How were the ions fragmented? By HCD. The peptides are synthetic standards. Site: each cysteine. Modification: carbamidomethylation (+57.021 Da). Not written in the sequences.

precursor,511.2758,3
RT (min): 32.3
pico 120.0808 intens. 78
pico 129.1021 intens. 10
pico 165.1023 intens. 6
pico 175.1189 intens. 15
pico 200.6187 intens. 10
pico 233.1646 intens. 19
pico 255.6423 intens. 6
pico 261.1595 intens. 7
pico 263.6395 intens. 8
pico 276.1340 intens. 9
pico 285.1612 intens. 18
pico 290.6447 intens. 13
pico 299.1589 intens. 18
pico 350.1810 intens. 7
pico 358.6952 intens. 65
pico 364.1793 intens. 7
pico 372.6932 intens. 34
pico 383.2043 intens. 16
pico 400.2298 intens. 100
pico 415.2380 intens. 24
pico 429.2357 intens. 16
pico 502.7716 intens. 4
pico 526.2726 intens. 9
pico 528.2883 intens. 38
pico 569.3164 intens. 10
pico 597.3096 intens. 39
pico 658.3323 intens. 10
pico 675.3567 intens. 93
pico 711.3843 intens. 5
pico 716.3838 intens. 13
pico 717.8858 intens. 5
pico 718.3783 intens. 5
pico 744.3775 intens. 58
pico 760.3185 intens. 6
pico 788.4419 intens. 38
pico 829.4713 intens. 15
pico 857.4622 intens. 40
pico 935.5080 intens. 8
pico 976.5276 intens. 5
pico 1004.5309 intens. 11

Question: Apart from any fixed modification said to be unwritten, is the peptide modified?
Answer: No, none to report.

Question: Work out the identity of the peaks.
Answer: 175.12 [y1 +R]; 400.23 [y3 +PQ]; 200.62 [y3^2+]; 528.29 [y4 +Q]; 675.36 [y5 +F]; 788.44 [y6 +L]; 935.51 [y7 +F]; 717.89 [y12^2+]; 526.27 [b5]; 263.64 [b5^2+]; 597.31 [b6 +A]; 299.16 [b6^2+]; 744.38 [b7 +F]; 372.69 [b7^2+]; 857.46 [b8 +L]; 429.24 [b8^2+]; 1004.53 [b9 +F]; 502.77 [b9^2+]; 383.20 [y3-NH3]; 658.33 [y5-NH3]; 290.64 [b6-NH3^2+]; 364.18 [b7-NH3^2+]; 569.32 [a6]; 716.38 [a7]; 829.47 [a8]; 233.16 [internal FL-CO]; 261.16 [internal FL]; 276.13 [internal FQ]; 120.08 [Imm-F]

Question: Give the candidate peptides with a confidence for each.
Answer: PGRSQAFLFQPQR - firm

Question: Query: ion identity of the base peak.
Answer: The peak at m/z 400.2298 is y3: the last 3 residues (PQR), charge 1+.

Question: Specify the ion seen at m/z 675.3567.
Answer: m/z: 675.3567 | Ion: y5 | Description: the last 5 residues (FQPQR), charge 1+

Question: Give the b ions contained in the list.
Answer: b5, b6, b7, b8 and b9.

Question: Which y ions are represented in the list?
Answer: y1, y3, y4, y5, y6, y7 and y12.